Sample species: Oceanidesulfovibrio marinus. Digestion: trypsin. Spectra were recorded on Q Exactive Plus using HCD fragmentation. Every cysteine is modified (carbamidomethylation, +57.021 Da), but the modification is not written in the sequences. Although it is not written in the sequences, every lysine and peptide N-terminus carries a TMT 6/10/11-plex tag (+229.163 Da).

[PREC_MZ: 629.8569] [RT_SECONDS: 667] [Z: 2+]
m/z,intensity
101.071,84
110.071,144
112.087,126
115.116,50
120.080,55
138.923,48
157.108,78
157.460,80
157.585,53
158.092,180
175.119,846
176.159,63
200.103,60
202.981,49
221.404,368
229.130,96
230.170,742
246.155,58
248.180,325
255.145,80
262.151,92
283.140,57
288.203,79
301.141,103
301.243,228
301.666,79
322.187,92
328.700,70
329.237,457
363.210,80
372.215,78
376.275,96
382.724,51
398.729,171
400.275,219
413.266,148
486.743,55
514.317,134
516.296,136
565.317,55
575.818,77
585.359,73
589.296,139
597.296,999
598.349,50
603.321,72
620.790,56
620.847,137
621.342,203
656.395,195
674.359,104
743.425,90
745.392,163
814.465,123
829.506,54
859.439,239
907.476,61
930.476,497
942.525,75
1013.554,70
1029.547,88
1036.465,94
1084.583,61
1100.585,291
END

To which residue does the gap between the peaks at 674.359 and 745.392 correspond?
A difference of 71.033 is observed; it matches alanine (A), residue mass 71.037.

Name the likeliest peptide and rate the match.
1) VANAASAQAAR (secure)

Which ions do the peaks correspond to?
y1 175.119
intact tag 230.170
y10 930.476
b1 329.237
y9 859.439
a1 301.243
b2 400.275
p-NH3²⁺ 621.342
b5 656.395
y1-NH3 158.092
y8 745.392
p-H2O²⁺ 620.847
y5 516.296
b3 514.317
Imm-R-NH3 112.087
b7 814.465
y7 674.359
y2-NH3 229.130
b6 743.425
Imm-Q 101.071
y1-H2O 157.108
b8 942.525
b4 585.359
y6 603.321
b9 1013.554
b10 1084.583
internal AQ 200.103
y2 246.155

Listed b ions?
b1, b2, b3, b4, b5, b6, b7, b8, b9 and b10.

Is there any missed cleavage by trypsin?
The peptide contains none.

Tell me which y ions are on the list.
y1, y2, y5, y6, y7, y8, y9 and y10.

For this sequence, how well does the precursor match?
Theoretical m/z 629.8569; mass error 0.0 ppm.